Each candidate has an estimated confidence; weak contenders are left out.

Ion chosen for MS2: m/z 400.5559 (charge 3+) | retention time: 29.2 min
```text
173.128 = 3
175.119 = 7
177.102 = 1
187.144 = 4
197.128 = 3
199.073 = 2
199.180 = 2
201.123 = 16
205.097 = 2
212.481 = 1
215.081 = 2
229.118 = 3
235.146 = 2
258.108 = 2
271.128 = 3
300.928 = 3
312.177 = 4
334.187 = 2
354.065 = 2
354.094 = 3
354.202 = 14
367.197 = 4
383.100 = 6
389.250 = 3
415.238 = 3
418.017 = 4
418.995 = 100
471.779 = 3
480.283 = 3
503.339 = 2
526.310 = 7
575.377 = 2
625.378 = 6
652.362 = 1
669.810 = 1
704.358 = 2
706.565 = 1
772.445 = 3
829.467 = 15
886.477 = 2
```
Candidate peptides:
1. AADIGFVK[+86.0368]HR, probability 90%
PTMs: hydroxyisobutyrylation on K8 | Formula: C54H86N16O15 | Error: +0.0 ppm | Intensity explained: 20% | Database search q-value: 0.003 | Precursor neutral mass: 1198.646 Da | Residues whose order the peaks leave open: A1-D3
Peak annotations: y1 at 175.119; b3 at 258.108; y2 at 312.177; y6^2 at 415.238; y7^2 at 471.779; y3 at 526.310; y4 at 625.378; y5 at 772.445; y6 at 829.467

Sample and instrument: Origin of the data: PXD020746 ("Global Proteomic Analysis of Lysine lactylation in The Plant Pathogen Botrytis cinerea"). Conditions of this sample: organism: Botrytis cinerea; strain: B05.10; material: mycelium; genotype: wild type; medium: YEPD; extract: anti-lactyllysine enriched tryptic peptides. Protease for the digest: trypsin. Mass spectrometer: Q Exactive HF. Fragmentation method: HCD.